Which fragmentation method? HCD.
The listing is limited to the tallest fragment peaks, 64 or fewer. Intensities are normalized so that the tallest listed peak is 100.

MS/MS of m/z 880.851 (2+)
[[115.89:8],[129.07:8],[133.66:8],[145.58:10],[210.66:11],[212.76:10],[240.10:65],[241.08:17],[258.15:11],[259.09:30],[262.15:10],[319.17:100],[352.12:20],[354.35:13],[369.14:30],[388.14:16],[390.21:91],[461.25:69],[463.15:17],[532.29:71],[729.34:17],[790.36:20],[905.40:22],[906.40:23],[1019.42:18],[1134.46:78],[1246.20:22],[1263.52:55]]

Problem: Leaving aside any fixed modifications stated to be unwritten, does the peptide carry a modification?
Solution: Modified: yes (cyclisation to pyroglutamate on the N-terminus).

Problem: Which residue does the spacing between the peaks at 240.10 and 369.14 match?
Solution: Peak-to-peak difference 129.04; matches glutamate (E), residue mass 129.04.

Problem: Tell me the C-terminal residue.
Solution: Arginine, written R.

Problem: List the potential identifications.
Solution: (-17.03)-QQEEEDNDEEAAAGSR - very strong

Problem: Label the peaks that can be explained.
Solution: internal-AG 129.07, b2 240.10, internal-EE-H2O 241.08, internal-EE 259.09, y2 262.15, y3 319.17, b3-NH3 352.12, b3 369.14, y4 390.21, y5 461.25, y6 532.29, y8 790.36, y9 905.40, y9 iso1 906.40, y11 1134.46, y12 1263.52